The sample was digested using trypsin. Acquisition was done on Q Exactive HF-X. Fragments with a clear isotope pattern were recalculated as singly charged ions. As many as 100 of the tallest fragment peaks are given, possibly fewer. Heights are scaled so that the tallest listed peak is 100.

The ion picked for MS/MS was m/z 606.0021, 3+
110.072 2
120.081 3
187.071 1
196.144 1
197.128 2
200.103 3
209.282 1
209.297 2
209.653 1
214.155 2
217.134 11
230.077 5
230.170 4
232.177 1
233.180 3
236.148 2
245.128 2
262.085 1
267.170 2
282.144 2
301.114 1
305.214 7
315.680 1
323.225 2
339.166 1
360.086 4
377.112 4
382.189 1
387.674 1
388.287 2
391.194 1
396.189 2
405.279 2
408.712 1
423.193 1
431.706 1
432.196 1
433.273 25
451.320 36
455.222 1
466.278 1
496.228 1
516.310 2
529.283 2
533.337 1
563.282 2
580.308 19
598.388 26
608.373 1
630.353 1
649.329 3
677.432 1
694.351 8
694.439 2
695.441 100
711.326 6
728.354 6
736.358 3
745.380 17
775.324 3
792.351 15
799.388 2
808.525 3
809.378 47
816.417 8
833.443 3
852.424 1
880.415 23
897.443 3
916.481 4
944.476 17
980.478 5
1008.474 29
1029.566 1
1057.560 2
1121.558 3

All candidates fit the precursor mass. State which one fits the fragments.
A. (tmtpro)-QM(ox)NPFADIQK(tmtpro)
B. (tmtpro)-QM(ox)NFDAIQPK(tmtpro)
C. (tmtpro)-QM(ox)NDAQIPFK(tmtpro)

The peptide is (tmtpro)-QM(ox)NDAQIPFK(tmtpro) (C). Count the b and y ions that match: 4 for A, 4 for B and 11 for C.

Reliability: 99%
Fragment ions: y1 +K(tmtpro) 451.320 | y2 +F 598.388 | y3 +P 695.441 | y4 +I 808.525 | b1 +(tmtpro)-Q 433.273 | b2 +M(ox) 580.308 | b3 +N 694.351 | b4 +D 809.378 | b5 +A 880.415 | b6 +Q 1008.474 | b7 +I 1121.558 | y3-H2O 677.432 | b2-CH4SO 516.310 | b2-NH3 563.282 | b3-CH4SO 630.353 | b4-CH4SO 745.380 | b4-NH3 792.351 | b5-CH4SO 816.417 | b6-CH4SO 944.476 | b7-CH4SO 1057.560 | a1 405.279 | a5 852.424 | a6 980.478 | int(DA) 187.071 | int(AQ) 200.103 | int(PF-CO) 217.134 | int(ND) 230.077 | int(PF) 245.128 | int(M(ox)N) 262.085 | int(NDA) 301.114 | int(M(ox)ND) 377.112 | imm(F) 120.081 | whole tag 305.214